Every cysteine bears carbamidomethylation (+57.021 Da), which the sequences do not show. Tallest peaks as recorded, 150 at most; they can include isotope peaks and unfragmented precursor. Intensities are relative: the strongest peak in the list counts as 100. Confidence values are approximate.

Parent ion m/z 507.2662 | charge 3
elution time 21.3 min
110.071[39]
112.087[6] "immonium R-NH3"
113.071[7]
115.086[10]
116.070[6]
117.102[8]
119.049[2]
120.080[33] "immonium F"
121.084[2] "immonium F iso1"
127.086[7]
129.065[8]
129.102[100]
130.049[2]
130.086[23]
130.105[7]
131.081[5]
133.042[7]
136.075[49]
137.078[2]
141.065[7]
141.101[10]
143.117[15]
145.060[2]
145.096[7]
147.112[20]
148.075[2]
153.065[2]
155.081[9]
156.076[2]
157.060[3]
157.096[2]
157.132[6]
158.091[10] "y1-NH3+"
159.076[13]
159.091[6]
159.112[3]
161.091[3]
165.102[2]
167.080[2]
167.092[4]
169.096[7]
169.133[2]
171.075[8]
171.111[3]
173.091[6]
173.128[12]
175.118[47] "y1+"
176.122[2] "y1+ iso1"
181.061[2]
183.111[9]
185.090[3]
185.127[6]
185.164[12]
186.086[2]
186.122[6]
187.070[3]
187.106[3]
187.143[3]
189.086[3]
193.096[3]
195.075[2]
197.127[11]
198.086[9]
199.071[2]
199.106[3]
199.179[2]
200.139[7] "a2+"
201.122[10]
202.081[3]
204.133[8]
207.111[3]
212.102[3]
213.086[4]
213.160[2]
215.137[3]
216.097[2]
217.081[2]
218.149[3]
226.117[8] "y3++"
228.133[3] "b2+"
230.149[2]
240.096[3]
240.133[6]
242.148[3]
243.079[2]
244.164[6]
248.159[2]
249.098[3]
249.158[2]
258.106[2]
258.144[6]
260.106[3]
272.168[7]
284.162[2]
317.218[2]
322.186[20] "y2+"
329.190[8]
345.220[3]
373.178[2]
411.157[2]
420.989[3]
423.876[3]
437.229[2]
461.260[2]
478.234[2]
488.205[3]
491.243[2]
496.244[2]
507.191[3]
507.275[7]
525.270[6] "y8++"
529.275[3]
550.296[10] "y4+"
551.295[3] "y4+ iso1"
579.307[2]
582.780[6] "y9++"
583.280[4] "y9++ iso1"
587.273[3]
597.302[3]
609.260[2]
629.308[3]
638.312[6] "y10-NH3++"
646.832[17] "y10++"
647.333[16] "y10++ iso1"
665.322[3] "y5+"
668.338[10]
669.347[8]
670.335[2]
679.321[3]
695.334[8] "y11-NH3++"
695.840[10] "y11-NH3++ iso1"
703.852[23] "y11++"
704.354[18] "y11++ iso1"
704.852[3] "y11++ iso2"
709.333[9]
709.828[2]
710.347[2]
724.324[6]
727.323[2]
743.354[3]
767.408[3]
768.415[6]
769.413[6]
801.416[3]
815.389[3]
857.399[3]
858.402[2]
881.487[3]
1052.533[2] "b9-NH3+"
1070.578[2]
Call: INKDREVDVEFR (99%)
Modifications: none
Calculated monoisotopic mass: 1518.7791 Da
Intensity explained: 26%
Bonds covered: 9 of 11
From protein: Homoserine dehydrogenase (PTTT1_LOCUS54765, A0A8J9TFZ9)
Protein positions: 138-149
Taxon: Phaeodactylum tricornutum
Observed mass: 1518.777 Da

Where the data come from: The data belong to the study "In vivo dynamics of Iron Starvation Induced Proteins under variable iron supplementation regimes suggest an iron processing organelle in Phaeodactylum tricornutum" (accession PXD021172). Organism of origin: Phaeodactylum tricornutum. Cells grown in Mf medium, then 3 days iron-deficient ± 1 µM Ga(III)-DFCH; sonication with digitonin, acetone precipitation, trypsin digestion, ZipTip desalting; nanoLC C18 50 cm, 2 h gradient, Q Exactive Plus, HCD Top20 DDA. Sample details: material: cells. Enzymatic digestion was performed using trypsin. MS/MS acquired on Q Exactive Plus.